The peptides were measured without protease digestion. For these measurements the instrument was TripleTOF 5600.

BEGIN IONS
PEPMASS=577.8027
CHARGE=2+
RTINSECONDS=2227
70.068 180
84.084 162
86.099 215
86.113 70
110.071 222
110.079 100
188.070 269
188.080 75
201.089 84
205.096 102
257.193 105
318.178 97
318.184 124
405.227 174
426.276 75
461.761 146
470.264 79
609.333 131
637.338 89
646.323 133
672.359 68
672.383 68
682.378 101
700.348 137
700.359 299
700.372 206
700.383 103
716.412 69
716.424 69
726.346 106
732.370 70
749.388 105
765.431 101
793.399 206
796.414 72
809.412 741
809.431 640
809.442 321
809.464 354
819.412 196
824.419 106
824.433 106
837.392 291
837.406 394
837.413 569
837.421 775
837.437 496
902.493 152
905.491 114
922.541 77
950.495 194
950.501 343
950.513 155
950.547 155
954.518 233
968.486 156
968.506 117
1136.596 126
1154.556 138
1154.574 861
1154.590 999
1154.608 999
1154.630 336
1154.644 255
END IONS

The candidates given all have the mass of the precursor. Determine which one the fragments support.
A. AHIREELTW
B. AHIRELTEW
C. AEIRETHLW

C; AEIRETHLW. Matched b and y ions per candidate: 2 for A, 2 for B and 8 for C.

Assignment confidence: 0.99
Ion assignments: 86.099 = Imm-L/I; 110.071 = Imm-H; 201.089 = b2; 205.096 = y1; 318.184 = y2; 470.264 = b4; 700.359 = b6; 819.412 = b7-H2O; 824.419 = y6-NH3; 837.421 = b7; 950.501 = b8; 954.518 = y7; 1154.590 = precursor